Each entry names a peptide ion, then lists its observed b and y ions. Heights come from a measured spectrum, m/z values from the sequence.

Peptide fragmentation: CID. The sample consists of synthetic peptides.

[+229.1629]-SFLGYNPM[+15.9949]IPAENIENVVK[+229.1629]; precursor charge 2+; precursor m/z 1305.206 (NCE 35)
376.276:3.78 [y1];
464.271:7.55 [b2];
475.344:7.55 [y2];
574.413:1.89 [y3];
577.355:9.44 [b3];
634.376:13.21 [b4];
688.456:9.44 [y4];
797.440:20.75 [b5];
817.498:5.66 [y5];
849.969:1.89 [y13++];
911.482:67.92 [b6];
930.582:3.78 [y6];
1008.535:3.78 [b7];
1044.625:11.32 [y7];
1155.571:15.10 [b8];
1173.668:3.78 [y8];
1244.705:3.78 [y9];
1268.655:39.62 [b9];
1341.758:100.00 [y10];
1436.745:1.89 [b11];
1454.842:9.44 [y11];
1565.787:1.89 [b12];
1698.930:26.42 [y13];
1812.973:7.55 [y14];
1921.957:1.89 [b15]

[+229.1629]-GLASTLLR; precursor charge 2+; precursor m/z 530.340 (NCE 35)
175.119:28.00 [y1];
287.192:11.00 [b1];
288.203:5.00 [y2];
387.248:1.00 [y7++];
400.276:20.00 [b2];
401.287:9.00 [y3];
471.313:16.00 [b3];
502.335:10.00 [y4];
558.345:15.00 [b4];
589.367:13.00 [y5];
659.393:52.98 [b5];
660.404:37.99 [y6];
772.477:100.00 [b6];
773.488:30.00 [y7];
885.561:81.98 [b7]

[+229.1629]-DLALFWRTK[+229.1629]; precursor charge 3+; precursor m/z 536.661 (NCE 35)
188.642:2.00 [y1++];
317.216:3.00 [y3++];
345.197:26.00 [b1];
376.276:31.01 [y1];
410.256:8.00 [y4++];
458.281:9.00 [b2];
477.323:68.99 [y2];
483.790:5.00 [y5++];
529.318:24.00 [b3];
540.332:1.00 [y6++];
566.329:37.99 [b7++];
575.850:23.00 [y7++];
616.853:43.99 [b8++];
632.392:100.00 [y8++];
633.424:12.00 [y3];
642.402:66.02 [b4];
789.471:52.00 [b5];
819.504:2.00 [y4];
966.572:1.00 [y5];
975.550:5.00 [b6];
1079.656:1.00 [y6];
1150.693:1.00 [y7]

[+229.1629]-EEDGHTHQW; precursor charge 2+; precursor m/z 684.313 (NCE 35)
333.156:8.00 [y2];
359.213:4.00 [b1];
440.688:3.00 [y7++];
449.709:2.00 [b6++];
470.215:16.00 [y3];
488.255:8.00 [b2];
505.210:3.00 [y8++];
518.238:25.00 [b7++];
571.262:10.00 [y4];
582.268:100.00 [b8++];
603.282:54.98 [b3];
660.304:5.00 [b4];
708.321:1.00 [y5];
765.343:23.00 [y6];
797.363:25.00 [b5];
880.370:16.00 [y7];
898.410:20.00 [b6];
1009.412:2.00 [y8];
1035.469:25.00 [b7]

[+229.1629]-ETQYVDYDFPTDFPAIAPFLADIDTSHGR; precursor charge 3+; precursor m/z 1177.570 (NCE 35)
369.199:1.00 [y3];
456.231:2.00 [y4];
557.279:15.00 [y5];
588.319:4.00 [b3];
616.307:2.00 [y11++];
664.833:21.00 [y12++];
672.306:8.00 [y6];
700.352:13.00 [y13++];
751.382:7.00 [b4];
756.894:3.00 [y14++];
785.390:17.00 [y7];
840.939:25.00 [y16++];
850.451:18.99 [b5];
900.417:15.00 [y8];
914.473:42.99 [y17++];
965.478:30.00 [b6];
971.454:16.00 [y9];
971.987:10.00 [y18++];
1071.037:20.00 [y20++];
1084.538:7.00 [y10];
1128.541:14.00 [b7];
1144.571:42.99 [y21++];
1202.084:2.00 [y22++];
1231.607:5.00 [y11];
1243.568:52.98 [b8];
1283.616:13.00 [y23++];
1328.659:100.00 [y12];
1390.636:91.99 [b9];
1399.696:52.00 [y13];
1472.195:2.00 [y26++];
1512.781:7.00 [y14];
1583.818:4.00 [y15];
1586.749:1.00 [y28++];
1588.737:5.00 [b11];
1650.285:3.00 [b27++];
1678.796:1.00 [b28++];
1680.870:30.00 [y16];
1703.764:25.00 [b12];
1827.939:3.00 [y17];
1850.832:23.00 [b13]

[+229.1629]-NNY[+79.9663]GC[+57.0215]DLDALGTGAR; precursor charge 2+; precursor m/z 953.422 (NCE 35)
303.178:5.00 [y3];
344.213:10.00 [b1];
404.225:2.00 [y4];
458.256:8.00 [b2];
461.247:11.00 [y5];
574.331:11.00 [y6];
645.368:100.00 [y7];
701.286:11.00 [b3];
758.307:6.00 [b4];
760.395:11.00 [y8];
781.819:7.00 [y14++];
873.479:91.99 [y9];
918.338:18.01 [b5];
988.506:5.00 [y10];
1033.365:54.00 [b6];
1146.449:10.00 [b7];
1148.536:3.00 [y11];
1205.558:8.00 [y12];
1261.476:68.02 [b8];
1332.513:11.00 [b9];
1445.597:12.00 [b10];
1448.588:2.00 [y13];
1502.618:3.00 [b11];
1562.630:4.00 [y14];
1603.666:2.00 [b12];
1731.725:4.00 [b14]

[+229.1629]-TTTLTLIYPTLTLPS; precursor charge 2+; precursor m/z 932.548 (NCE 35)
728.419:25.00 [y7];
860.529:12.50 [b6];
891.482:62.50 [y8];
973.613:100.00 [b7];
1136.676:75.00 [b8];
1661.993:37.50 [b13]

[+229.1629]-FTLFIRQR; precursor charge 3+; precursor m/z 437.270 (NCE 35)
175.119:25.00 [y1];
230.143:12.00 [y3++];
286.685:14.00 [y4++];
303.178:25.00 [y2];
360.219:8.00 [y5++];
377.239:11.00 [b1];
416.761:13.00 [y6++];
459.279:8.00 [y3];
467.285:17.00 [y7++];
478.286:56.98 [b2];
504.316:48.00 [b6++];
568.345:62.99 [b7++];
572.363:6.00 [y4];
591.370:100.00 [b3];
719.431:4.00 [y5];
738.439:40.99 [b4];
851.523:6.00 [b5]